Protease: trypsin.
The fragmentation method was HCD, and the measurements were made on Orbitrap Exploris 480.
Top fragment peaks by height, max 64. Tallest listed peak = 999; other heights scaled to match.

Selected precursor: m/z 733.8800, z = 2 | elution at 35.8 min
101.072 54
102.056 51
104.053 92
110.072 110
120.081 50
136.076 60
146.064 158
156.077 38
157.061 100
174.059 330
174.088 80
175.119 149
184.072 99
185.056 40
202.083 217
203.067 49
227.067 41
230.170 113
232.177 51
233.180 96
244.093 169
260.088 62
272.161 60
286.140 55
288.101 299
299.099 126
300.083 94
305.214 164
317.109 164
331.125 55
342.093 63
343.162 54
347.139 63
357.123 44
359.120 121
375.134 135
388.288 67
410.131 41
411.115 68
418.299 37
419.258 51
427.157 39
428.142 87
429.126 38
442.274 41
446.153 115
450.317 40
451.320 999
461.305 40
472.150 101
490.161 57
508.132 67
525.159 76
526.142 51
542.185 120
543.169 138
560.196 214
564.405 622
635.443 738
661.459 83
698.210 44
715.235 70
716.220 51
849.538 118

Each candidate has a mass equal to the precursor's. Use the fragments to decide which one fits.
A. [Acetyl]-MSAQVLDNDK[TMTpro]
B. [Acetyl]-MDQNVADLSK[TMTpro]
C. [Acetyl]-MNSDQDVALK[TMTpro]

Option C, [Acetyl]-MNSDQDVALK[TMTpro]. In terms of matched b and y ions, the counts are 2 for A, 3 for B and 8 for C.

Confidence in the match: 0.99
Peak assignments: 451.320 -> y1 +K[TMTpro], 564.405 -> y2 +L, 635.443 -> y3 +A, 849.538 -> y5 +DV, 174.059 -> b1 +[Acetyl]-M, 288.101 -> b2 +N, 375.134 -> b3 +S, 490.161 -> b4 +D, 357.123 -> b3-H2O, 472.150 -> b4-H2O, 715.235 -> b6-H2O, 716.220 -> b6-NH3, 146.064 -> a1, 347.139 -> a3, 174.088 -> internal NS-CO, 184.072 -> internal NS-H2O, 185.056 -> internal SD-H2O, 202.083 -> internal NS, 203.067 -> internal SD, 244.093 -> internal DQ, 286.140 -> internal DVA, 299.099 -> internal NSD-H2O, 317.109 -> internal NSD, 331.125 -> internal SDQ, 343.162 -> internal QDV, 359.120 -> internal DQD, 446.153 -> internal SDQD, 101.072 -> imm. Q, 104.053 -> imm. M, 305.214 -> cleaved tag